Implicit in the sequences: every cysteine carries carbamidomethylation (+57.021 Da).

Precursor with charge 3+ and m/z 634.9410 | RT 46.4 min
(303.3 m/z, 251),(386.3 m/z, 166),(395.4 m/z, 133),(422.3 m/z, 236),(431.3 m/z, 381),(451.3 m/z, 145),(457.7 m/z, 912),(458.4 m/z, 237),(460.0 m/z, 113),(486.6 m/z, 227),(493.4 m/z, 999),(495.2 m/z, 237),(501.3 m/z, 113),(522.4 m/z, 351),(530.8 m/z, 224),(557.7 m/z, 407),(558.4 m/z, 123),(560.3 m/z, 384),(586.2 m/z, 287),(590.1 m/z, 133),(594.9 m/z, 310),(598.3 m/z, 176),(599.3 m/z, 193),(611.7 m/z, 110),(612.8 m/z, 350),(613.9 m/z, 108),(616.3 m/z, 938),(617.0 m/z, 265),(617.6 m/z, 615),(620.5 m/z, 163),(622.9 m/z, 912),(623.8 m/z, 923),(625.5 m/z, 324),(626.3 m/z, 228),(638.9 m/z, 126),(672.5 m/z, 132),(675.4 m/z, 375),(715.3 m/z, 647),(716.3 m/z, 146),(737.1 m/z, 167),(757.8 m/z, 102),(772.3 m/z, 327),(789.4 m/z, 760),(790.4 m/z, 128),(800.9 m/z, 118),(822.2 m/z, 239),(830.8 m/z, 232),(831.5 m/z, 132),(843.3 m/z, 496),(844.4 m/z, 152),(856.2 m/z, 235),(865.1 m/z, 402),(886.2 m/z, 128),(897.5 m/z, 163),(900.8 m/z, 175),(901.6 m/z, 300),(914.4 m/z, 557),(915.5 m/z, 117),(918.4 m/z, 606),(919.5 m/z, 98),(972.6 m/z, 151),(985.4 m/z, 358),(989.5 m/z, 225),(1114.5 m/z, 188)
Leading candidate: NQEEDVQAAENDEQQR - 0.99
Modified residues: none; Molecular formula: C73H115N25O35; Calculated monoisotopic mass: 1901.7987 Da; Bond coverage: 13 of 15; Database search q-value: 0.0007; Organism: Saccharomyces cerevisiae
Fragment ions: {"303.3": "y2", "395.4": "y6++", "431.3": "y3", "457.7": "b8++", "493.4": "b9++", "495.2": "y8++", "501.3": "b4", "530.8": "y9++", "557.7": "b10++", "560.3": "y4", "594.9": "y10++", "616.3": "b5", "672.5": "b12++", "675.4": "y5", "715.3": "b6", "716.3": "b6 iso1", "737.1": "b13++", "789.4": "y6", "790.4": "y6 iso1", "800.9": "b14++", "830.8": "y14++", "843.3": "b7", "844.4": "b7 iso1", "865.1": "b15++", "914.4": "b8", "915.5": "b8 iso1", "918.4": "y7", "919.5": "y7 iso1", "985.4": "b9", "989.5": "y8", "1114.5": "b10"}

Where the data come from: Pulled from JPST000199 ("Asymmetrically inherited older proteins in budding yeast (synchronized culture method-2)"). Organism(s): Saccharomyces cerevisiae. Digestion was done with trypsin. Instrument: LTQ Orbitrap. Fragments were measured at unit resolution, so match them within 0.5 m/z.